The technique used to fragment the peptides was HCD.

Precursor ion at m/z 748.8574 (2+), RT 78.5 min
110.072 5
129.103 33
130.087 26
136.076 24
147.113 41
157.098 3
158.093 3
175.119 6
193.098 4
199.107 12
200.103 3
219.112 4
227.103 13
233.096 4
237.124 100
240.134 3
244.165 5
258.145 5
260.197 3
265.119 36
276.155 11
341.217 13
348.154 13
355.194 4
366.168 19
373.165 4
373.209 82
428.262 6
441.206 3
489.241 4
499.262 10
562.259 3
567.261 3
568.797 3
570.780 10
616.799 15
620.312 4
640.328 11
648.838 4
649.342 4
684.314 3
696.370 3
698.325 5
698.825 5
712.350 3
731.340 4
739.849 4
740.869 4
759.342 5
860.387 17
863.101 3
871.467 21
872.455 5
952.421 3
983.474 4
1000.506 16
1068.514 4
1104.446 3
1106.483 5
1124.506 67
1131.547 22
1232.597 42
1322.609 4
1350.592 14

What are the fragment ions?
{"a2": 237.124, "y3": 373.209, "b10": 1124.506, "y11": 1232.597, "y1": 147.113, "b2": 265.119, "y1-H2O": 129.103, "y1-NH3": 130.087, "immonium Y": 136.076, "y10": 1131.547, "y8": 871.467, "b3": 366.168, "y9": 1000.506, "y11(2+)": 616.799, "b12": 1350.592, "b3-H2O": 348.154, "internal PE": 227.103, "internal PE-CO": 199.107, "y2": 276.155, "y2-H2O": 258.145, "y12(2+) 13C": 698.825, "b10-H2O": 1106.483, "y12(2+)": 698.325, "a12": 1322.609, "precursor-H2O(2+)": 739.849, "y9-NH3": 983.474, "internal TM": 233.096, "y3-H2O": 355.194}

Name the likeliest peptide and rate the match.
TYTMEGIRGDPEK
ID confidence: 0.99
Could also be: nothing close

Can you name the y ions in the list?
y1, y2, y3, y8, y9, y10, y11 and y12.